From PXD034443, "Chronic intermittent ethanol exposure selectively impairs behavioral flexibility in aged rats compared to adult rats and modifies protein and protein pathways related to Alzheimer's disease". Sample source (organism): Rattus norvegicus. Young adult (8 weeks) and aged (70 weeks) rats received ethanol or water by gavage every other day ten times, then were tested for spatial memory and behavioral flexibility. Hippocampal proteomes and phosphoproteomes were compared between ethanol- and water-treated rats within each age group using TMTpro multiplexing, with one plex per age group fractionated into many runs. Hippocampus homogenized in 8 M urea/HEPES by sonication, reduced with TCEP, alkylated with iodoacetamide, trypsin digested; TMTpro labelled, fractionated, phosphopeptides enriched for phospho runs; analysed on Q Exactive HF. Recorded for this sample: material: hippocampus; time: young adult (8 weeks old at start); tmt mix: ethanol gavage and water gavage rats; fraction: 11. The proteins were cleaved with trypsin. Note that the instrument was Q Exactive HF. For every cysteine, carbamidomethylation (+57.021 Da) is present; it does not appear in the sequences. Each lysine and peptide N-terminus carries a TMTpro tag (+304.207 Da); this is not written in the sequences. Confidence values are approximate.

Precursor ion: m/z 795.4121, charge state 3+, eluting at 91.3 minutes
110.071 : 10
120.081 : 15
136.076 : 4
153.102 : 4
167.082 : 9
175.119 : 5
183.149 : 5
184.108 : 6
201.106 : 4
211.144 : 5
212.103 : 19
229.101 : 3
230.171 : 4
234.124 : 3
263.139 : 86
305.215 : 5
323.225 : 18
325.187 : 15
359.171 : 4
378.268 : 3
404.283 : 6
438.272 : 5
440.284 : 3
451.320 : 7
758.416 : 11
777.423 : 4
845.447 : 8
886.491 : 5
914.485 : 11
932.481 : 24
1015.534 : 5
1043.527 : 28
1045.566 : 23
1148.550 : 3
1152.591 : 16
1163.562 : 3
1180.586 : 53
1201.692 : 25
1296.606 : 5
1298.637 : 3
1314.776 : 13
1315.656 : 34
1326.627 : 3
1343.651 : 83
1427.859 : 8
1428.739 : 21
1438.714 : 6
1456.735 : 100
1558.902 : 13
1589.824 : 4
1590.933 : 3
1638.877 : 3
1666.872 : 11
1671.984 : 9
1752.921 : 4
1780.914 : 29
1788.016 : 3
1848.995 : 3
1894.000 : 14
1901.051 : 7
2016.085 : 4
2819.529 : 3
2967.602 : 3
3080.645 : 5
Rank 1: VVCNHEHYIPLNLPMPF 0.99
Theoretical neutral mass: 2383.2142 Da | Backbone bonds with an ion: 11 of 16 | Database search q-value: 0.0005 | Protein match: Dedicator of cytokinesis 9 (Dock9, F1LSM8)
Peak labels:
b9	1456.735
y2	263.139
b8	1343.651
b7	1180.586
a8	1315.656
b12	1780.914
b6	1043.527
a9	1428.739
a7	1152.591
immonium F	120.081
internal-PLN	325.187
b13	1894.000
b11	1666.872
b5	914.485
immonium H	110.071
b1	404.283
b9-H2O	1438.714
internal-IPLN	438.272
a5	886.491
a6	1015.534
tag ion	305.215
internal-IP-CO	183.149
internal-IP	211.144
immonium Y	136.076
internal-PM-CO	201.106
b4	777.423
a12	1752.921
b8-NH3	1326.627
b7-NH3	1163.562
internal-PM	229.101
a11	1638.877